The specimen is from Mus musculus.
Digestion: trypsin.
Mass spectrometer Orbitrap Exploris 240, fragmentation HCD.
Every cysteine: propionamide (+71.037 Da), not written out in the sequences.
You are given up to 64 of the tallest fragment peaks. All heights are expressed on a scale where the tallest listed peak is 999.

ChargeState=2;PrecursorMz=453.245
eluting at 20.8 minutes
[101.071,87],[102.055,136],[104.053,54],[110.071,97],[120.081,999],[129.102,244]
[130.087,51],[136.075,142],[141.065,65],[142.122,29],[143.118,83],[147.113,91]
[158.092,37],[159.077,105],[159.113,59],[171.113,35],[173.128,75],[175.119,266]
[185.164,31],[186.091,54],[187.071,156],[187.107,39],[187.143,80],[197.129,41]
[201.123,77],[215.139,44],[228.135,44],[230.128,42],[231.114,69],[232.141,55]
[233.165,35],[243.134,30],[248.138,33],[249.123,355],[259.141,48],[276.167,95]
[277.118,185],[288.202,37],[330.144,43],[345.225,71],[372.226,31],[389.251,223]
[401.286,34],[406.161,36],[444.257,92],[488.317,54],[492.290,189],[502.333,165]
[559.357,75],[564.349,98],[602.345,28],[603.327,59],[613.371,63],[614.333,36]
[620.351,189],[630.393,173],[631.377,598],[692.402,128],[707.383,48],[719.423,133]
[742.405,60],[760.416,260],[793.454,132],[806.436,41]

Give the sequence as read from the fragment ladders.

The neutral mass of the precursor (m/z 453.245, 2+) is 904.475 Da.

Series: y; read from: C-terminus; start: water plus a proton (19.018):
y1 175.119: +156.101 = R
y2 232.141: +57.022 = G
y3 345.225: +113.084 = L/I
y4 492.290: +147.065 = F
y5 620.351: +128.061 = Q
y6 719.423: +99.072 = V
What remains between the final y ion and the whole peptide (MH+)? 186.06 = a gap that may be W, or A + D, or E + G (this step gives no order)

That gives [186.06]VQFLGR; these steps do not settle the rest. Mass does not tell L from I, so L stands for either.

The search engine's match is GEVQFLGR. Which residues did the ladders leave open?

The gap of 186.06 is GE, calculated 186.064.
Calculated mass 904.477 Da; observed 904.475 Da.

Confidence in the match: 99%
Labelled peaks: 120.081 (imm. F), 175.119 (y1), 492.290 (y4), 620.351 (y5), 187.071 (b2), 102.055 (imm. E), 719.423 (y6), 159.077 (a2), 101.071 (imm. Q), 345.225 (y3), 603.327 (y5-17), 232.141 (y2), 158.092 (y1-17)